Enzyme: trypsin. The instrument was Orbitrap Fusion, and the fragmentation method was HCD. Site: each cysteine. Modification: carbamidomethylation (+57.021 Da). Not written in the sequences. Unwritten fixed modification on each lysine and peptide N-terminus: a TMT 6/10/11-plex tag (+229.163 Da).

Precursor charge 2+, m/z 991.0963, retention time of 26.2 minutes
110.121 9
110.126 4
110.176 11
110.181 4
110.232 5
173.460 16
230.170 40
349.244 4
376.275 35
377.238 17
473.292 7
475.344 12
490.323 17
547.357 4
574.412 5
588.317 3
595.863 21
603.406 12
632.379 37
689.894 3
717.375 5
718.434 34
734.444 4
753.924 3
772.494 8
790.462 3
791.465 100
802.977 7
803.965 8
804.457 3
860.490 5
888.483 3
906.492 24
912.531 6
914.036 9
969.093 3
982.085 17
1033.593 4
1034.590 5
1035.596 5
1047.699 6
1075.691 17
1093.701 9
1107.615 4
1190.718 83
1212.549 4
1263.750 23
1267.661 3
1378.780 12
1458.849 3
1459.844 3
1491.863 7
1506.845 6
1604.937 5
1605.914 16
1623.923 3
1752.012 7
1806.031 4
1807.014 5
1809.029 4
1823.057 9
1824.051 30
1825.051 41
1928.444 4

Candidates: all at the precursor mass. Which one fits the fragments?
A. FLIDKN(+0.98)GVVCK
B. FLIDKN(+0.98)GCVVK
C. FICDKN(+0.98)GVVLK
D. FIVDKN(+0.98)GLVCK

Option B.

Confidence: 99%
Peak labels:
m/z 230.170: intact tag
m/z 349.244: a1
m/z 376.275: y1
m/z 377.238: b1
m/z 473.292: int. DK
m/z 475.344: y2
m/z 490.323: b2
m/z 574.412: y3
m/z 588.317: int. DKN(+0.98)
m/z 595.863: b6++
m/z 603.406: b3
m/z 632.379: y7++
m/z 689.894: y8++
m/z 718.434: b4
m/z 734.444: y4
m/z 753.924: b9++
m/z 791.465: y5
m/z 802.977: y10++
m/z 906.492: y6
m/z 982.085: prec-H2O++
m/z 1047.699: a5
m/z 1075.691: b5
m/z 1190.718: b6
m/z 1263.750: y7
m/z 1378.780: y8
m/z 1491.863: y9
m/z 1506.845: b9
m/z 1604.937: y10
m/z 1605.914: b10